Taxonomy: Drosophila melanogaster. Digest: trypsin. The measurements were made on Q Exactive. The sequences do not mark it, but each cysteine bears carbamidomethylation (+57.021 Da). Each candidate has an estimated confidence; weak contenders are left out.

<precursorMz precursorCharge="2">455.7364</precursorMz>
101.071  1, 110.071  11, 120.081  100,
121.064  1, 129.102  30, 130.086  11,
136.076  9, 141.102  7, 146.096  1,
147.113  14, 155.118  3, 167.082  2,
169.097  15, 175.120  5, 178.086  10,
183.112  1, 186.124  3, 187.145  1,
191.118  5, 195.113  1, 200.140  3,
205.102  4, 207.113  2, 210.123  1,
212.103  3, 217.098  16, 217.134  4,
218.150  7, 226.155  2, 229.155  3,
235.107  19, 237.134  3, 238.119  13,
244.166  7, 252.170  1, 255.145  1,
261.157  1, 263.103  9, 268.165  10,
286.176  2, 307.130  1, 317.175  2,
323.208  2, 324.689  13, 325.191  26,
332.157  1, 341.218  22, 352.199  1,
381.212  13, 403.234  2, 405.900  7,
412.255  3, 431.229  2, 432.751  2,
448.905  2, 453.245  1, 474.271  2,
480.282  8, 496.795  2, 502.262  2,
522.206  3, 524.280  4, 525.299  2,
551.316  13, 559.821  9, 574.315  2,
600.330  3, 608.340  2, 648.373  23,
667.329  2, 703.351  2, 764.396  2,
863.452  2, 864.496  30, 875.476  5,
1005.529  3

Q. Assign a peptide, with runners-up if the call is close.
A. FDPAVYAK (high, 99%)

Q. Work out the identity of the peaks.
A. Imm-F at 120.081 | y1-H2O at 129.102 | y1-NH3 at 130.086 | Imm-Y at 136.076 | internal-PA-CO at 141.102 | y1 at 147.113 | internal-PA at 169.097 | y2-H2O at 200.140 | y2 at 218.150 | a2 at 235.107 | b2 at 263.103 | internal-PAV at 268.165 | y6^2+ at 324.689 | a3 at 332.157 | y3 at 381.212 | internal-PAVY at 431.229 | y4 at 480.282 | y5 at 551.316 | y6 at 648.373

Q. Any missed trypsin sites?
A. None.

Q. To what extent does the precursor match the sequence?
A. -1.5 ppm, based on a calculated m/z of 455.7371.